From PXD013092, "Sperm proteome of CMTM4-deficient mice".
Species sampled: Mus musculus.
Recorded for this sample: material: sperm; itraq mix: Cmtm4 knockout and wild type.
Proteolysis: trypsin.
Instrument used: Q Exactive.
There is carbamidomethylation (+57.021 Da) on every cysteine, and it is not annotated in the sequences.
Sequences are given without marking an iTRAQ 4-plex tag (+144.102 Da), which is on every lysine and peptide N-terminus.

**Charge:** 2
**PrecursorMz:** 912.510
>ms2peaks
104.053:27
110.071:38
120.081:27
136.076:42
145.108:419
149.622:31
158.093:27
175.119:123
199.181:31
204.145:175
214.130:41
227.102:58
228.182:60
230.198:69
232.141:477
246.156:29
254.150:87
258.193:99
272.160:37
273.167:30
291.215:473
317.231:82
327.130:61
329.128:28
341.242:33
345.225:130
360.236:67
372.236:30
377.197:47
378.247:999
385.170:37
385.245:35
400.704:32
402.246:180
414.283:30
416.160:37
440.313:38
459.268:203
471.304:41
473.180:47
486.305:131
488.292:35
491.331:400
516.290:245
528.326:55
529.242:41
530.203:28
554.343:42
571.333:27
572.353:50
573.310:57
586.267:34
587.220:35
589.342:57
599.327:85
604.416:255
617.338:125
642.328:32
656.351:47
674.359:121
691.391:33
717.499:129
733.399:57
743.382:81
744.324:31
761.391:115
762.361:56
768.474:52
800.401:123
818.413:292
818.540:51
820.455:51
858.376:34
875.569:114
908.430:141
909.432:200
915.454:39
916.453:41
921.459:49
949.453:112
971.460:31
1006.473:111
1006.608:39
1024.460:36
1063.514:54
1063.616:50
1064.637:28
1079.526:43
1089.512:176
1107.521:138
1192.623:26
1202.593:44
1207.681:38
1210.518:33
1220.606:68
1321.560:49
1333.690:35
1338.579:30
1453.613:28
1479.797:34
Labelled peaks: imm. M 104.05, cleaved tag 145.11, a1+ 204.15, b1+ 232.14, internal GTL-H2O 254.15, internal GTL 272.16, y1+ 291.22, a2+ 317.23, b2+ 345.23, y2-H2O+ 360.24, y2+ 378.25, internal GTLL 385.25, b3+ 402.25, b4+ 459.27, a5+ 488.29, y3+ 491.33, b5+ 516.29, a6+ 589.34, b6-H2O+ 599.33, y4+ 604.42, b6+ 617.34, b7-H2O+ 656.35, b7+ 674.36, y5+ 717.50, a8+ 733.40, b8-H2O+ 743.38, b8+ 761.39, b9-H2O+ 800.40, b9+ 818.41, y6+ 818.54, y7+ 875.57, a10+ 921.46, b10+ 949.45, b11+ 1006.47, y8+ 1006.61, a12+ 1079.53, b12-H2O+ 1089.51, b12+ 1107.52, b13-H2O+ 1202.59, y11+ 1207.68, b13+ 1220.61, b14+ 1333.69, y15+ 1479.80
Likeliest peptide: SLGGGTGSGMGTLLISK, probability 0.99
PTMs: only the fixed ones | Monoisotopic mass: 1823.0066 Da | Intensity explained: 71% | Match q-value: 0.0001